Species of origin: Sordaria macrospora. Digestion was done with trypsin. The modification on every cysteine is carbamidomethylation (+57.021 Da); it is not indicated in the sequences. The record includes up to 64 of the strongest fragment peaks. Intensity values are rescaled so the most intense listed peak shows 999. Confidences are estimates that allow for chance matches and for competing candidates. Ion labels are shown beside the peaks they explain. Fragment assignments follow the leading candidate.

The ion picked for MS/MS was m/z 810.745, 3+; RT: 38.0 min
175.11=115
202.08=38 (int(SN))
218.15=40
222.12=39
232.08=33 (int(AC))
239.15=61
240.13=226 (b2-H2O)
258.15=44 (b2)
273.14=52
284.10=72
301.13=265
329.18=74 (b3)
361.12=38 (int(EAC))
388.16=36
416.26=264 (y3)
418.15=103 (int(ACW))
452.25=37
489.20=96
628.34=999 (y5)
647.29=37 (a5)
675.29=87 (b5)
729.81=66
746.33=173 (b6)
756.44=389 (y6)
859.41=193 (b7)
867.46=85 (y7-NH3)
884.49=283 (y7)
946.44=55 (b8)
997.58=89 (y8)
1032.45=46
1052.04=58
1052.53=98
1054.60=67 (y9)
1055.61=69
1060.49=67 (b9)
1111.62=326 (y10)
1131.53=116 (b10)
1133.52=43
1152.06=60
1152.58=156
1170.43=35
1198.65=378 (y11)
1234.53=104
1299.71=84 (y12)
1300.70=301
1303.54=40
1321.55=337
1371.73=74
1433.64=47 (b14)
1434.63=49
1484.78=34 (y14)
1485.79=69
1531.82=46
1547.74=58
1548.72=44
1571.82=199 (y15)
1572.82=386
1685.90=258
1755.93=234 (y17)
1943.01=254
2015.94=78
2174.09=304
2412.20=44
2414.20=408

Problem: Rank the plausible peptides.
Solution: KEACWAISNATSGGLQKPDQIR (confidence 99%)

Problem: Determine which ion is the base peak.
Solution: The ion y5 accounts for m/z 628.34: the last 5 residues (PDQIR), charge 1+.